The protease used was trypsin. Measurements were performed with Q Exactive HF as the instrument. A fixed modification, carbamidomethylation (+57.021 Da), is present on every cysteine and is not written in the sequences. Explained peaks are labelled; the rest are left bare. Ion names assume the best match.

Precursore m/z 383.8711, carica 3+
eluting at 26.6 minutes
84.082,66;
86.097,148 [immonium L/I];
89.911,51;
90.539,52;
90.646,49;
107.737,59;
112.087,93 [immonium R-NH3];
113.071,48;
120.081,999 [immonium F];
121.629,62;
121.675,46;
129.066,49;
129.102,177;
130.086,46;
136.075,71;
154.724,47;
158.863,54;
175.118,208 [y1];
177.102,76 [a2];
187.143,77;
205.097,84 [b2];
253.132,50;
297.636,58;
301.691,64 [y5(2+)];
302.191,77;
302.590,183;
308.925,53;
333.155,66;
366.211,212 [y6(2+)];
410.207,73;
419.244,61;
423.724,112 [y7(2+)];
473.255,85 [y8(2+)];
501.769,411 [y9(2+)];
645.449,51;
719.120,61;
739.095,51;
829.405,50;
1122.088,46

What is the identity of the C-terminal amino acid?
Residue: arginine (R).

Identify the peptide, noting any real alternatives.
FGVDEGTLRR [secure]

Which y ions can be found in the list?
y1, y5, y6, y7, y8 and y9.

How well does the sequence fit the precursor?
We calculate m/z 383.8719, so the error is -2.0 ppm.

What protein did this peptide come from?
Aldolase (ASPBRDRAFT_134899, A0A1L9U838), residues 213 to 222.

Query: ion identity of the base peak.
m/z 120.081, ion immonium F, the immonium ion of phenylalanine.